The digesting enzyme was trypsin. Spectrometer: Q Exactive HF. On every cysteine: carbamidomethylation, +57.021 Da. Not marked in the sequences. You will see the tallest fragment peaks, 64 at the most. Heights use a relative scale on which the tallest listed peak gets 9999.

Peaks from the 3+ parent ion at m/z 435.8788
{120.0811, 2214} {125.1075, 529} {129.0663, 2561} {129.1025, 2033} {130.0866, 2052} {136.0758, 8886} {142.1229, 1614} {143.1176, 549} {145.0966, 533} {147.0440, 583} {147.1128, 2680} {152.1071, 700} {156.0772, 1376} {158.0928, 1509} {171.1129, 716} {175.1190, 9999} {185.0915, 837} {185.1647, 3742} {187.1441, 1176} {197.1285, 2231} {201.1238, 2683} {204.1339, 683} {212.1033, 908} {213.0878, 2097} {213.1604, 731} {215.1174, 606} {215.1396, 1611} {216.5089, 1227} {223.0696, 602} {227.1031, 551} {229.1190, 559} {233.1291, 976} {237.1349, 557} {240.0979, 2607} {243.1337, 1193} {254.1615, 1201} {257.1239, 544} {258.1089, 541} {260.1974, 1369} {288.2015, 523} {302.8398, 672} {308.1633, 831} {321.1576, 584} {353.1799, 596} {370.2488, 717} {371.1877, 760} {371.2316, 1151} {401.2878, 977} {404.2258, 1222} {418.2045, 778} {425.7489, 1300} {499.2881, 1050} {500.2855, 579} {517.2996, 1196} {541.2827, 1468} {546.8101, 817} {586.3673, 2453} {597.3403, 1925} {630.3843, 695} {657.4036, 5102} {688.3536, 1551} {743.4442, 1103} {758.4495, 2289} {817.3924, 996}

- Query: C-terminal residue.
  The residue is arginine (R).

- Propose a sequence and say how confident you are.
  YPDIEFHQTR
How sure: 98%
Competing matches: none found

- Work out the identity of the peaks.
  120.0811 is imm(F), 136.0758 is imm(Y), 158.0928 is y1-NH3, 175.1190 is y1, 233.1291 is a2, 404.2258 is y3, 541.2827 is y4, 688.3536 is y5, 817.3924 is y6

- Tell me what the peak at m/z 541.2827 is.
  Ion y4 is the peak at m/z 541.2827: the last 4 residues (HQTR), charge 1+.

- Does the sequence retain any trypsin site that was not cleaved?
  None were missed.

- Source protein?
  Peptide chain release factor 3 (prfC, B4EWB0, Proteus mirabilis), residues 518 to 527.